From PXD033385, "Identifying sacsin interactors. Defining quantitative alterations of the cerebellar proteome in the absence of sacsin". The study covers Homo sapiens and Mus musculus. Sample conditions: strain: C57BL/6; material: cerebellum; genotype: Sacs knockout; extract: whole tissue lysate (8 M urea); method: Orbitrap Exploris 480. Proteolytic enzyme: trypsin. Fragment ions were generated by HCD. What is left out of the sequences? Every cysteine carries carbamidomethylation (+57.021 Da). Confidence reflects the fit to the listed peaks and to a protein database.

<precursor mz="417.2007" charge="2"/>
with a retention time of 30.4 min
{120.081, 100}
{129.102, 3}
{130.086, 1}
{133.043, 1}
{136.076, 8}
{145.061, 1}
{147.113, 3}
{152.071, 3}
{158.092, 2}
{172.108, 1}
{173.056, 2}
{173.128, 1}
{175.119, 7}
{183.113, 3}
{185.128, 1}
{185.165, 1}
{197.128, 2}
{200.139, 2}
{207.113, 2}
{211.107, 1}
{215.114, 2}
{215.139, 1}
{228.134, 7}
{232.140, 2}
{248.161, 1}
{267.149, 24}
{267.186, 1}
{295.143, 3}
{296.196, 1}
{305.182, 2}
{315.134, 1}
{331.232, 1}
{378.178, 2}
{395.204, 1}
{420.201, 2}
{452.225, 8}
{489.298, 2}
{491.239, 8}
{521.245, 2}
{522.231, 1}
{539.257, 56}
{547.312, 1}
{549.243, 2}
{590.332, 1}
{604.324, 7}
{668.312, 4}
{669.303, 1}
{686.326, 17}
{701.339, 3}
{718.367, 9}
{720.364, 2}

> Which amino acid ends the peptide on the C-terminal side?
Arginine, symbol R.

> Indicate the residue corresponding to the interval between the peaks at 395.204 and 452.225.
The match is glycine (G): gap 57.021, residue mass 57.021.

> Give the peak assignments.
175.119 [y1 +R], 232.140 [y2 +G], 395.204 [y3 +Y], 452.225 [y4 +G], 539.257 [y5 +S], 686.326 [y6 +F], 295.143 [b2 +FF], 158.092 [y1-NH3], 215.114 [y2-NH3], 378.178 [y3-NH3], 521.245 [y5-H2O], 522.231 [y5-NH3], 668.312 [y6-H2O], 669.303 [y6-NH3], 267.149 [a2], 145.061 [int(SG)], 120.081 [F immonium], 136.076 [Y immonium]

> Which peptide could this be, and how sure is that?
{"FFSGYGR": "confident"}

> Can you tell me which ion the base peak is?
It is F immonium at m/z 120.081: the immonium ion of phenylalanine.

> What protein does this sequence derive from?
Serine/arginine-rich splicing factor 6 (SRSF6, Q13247, Homo sapiens), residues 21 to 27 (not unique: other genes encoding it, 1).

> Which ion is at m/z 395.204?
m/z 395.204, ion y3, the last 3 residues (YGR), charge 1+.